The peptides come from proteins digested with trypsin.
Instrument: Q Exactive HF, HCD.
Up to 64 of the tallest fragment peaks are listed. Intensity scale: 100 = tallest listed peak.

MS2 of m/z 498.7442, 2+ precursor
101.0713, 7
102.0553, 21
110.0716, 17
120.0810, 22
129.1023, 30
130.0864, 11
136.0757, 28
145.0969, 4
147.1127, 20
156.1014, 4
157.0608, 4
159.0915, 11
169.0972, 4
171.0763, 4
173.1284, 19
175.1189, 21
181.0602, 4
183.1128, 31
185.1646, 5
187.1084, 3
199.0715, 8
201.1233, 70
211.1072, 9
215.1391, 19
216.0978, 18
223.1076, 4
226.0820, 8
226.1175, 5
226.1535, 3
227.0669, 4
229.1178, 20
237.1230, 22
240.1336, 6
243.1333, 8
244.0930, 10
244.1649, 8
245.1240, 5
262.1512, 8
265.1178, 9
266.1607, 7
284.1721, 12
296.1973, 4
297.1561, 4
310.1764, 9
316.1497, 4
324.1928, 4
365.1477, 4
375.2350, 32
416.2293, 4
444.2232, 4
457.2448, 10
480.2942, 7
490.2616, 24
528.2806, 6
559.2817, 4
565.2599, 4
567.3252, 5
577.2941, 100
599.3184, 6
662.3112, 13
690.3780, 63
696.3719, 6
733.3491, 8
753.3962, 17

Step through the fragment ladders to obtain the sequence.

The precursor ion (m/z 498.7442, charge 2+) has a neutral mass of 995.474 Da.

Beginning at water plus a proton (19.018), read the y ions from the C-terminus:
y1 147.1127: +128.0949 = K
y2 310.1764: +163.0637 = Y
y3 457.2448: +147.0684 = F
y4 528.2806: +71.0358 = A
y5 599.3184: +71.0378 = A
y6 696.3719: +97.0535 = P
y7 753.3962: +57.0243 = G
Step from the last y ion to MH+: 243.08 = tentatively D + Q, or E + N, or G + W, order unknown

What the steps support is [243.08]GPAAFYK; they leave the rest open.

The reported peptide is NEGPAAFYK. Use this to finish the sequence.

- NE: calculated 243.086, observed 243.08
Calculated mass 995.471 Da; observed 995.474 Da.

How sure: 99%
Fragment ions: 129.1023 = y(1)-18, 136.0757 = imm. Y, 120.0810 = imm. F, 102.0553 = imm. E, 147.1127 = y(1), 216.0978 = a(2), 753.3962 = y(7), 130.0864 = y(1)-17, 244.0930 = b(2), 457.2448 = y(3), 310.1764 = y(2), 226.0820 = b(2)-18, 528.2806 = y(4), 696.3719 = y(6), 240.1336 = int(PAA), 599.3184 = y(5), 226.1175 = int(GPA), 227.0669 = b(2)-17, 297.1561 = int(GPAA)